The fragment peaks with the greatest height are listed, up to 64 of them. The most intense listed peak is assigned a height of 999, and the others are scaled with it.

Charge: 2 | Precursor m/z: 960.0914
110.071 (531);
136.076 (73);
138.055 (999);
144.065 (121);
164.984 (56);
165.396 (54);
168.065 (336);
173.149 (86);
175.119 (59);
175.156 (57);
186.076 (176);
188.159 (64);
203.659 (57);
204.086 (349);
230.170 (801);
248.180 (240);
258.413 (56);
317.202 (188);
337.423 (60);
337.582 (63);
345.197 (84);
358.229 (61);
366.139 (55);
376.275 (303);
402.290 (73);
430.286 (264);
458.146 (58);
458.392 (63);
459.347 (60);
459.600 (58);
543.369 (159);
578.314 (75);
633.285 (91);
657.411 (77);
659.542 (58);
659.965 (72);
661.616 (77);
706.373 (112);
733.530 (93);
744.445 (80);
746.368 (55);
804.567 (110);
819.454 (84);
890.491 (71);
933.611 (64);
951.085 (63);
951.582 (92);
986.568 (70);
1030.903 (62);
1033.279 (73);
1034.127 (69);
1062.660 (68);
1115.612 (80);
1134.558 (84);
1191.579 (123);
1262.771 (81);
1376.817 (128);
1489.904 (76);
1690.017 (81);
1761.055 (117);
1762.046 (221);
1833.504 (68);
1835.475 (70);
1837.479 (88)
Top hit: [TMT6plex]-SLLNSLEEAK[TMT6plex]K[TMT6plex] (99%)
Mods: a TMT 6/10/11-plex tag on the N-terminus, a TMT 6/10/11-plex tag on K10 and a TMT 6/10/11-plex tag on K11
Molecular formula: C77[13C]12H154N17[15N]3O25
Monoisotopic mass: 1918.1708 Da
Explained intensity: 34%
Bonds covered: 10 of 10
Protein: Clusterin (Clu, Q06890)
Residues: 68-78
Precursor neutral mass: 1918.168 Da
Identified fragments: intact tag 230.170; b1 317.202; y1 376.275; a2 402.290; b2 430.286; b3 543.369; b4 657.411; y2 733.530; b5 744.445; y3 804.567; y4 933.611; precursor-H2O^2+ 951.085; precursor-NH3^2+ 951.582; b7 986.568; y5 1062.660; b8 1115.612; y7 1262.771; y8 1376.817; y9 1489.904

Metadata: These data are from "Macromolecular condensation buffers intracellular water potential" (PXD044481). Sample: Mus musculus. Sample conditions: material: primary lung fibroblasts; tmt channels: control, hypoosmotic, hyperosmotic, low temperature, high temperature (duplicates) mixed in one run. The digest was prepared with trypsin. Which instrument and fragmentation? Q Exactive and HCD.